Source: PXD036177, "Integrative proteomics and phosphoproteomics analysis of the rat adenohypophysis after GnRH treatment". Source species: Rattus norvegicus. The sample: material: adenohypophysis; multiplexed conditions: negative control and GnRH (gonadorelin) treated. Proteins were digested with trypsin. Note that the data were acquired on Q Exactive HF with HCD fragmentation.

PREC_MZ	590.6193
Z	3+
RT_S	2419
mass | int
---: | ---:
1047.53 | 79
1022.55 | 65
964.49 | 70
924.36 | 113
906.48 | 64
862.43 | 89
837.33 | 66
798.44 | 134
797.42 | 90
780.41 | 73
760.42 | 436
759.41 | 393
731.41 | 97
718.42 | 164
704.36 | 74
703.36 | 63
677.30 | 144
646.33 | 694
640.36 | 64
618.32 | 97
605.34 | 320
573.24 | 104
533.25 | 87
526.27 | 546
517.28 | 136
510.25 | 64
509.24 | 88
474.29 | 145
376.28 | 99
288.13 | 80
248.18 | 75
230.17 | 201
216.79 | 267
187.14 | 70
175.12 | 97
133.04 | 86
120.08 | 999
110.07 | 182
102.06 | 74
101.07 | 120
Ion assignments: y1 +R 175.12, y4 +PTC(cam) 533.25, y6 +SG 677.30, y7 +C(cam) 837.33, y8 +S 924.36, b2 +(tmt)-LM 474.29, b3 +M 605.34, b4 +L 718.42, y5-NH3 573.24, imm(Q) 101.07, imm(C(cam)) 133.04, cleaved tag 230.17
Putative peptide: (tmt)-LMMLQSC(cam)SGPTC(cam)R
Assignment confidence: 0.99
Modified residues: a TMT 6/10/11-plex tag on the N-terminus, carbamidomethylation on C7 and carbamidomethylation on C12; Molecular formula: C68[13C]4H125N20[15N]O22S4; Theoretical neutral mass: 1768.8295 Da; Mass error: +3.7 ppm; Intensity explained: 24%; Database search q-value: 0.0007; Observed mass: 1768.836 Da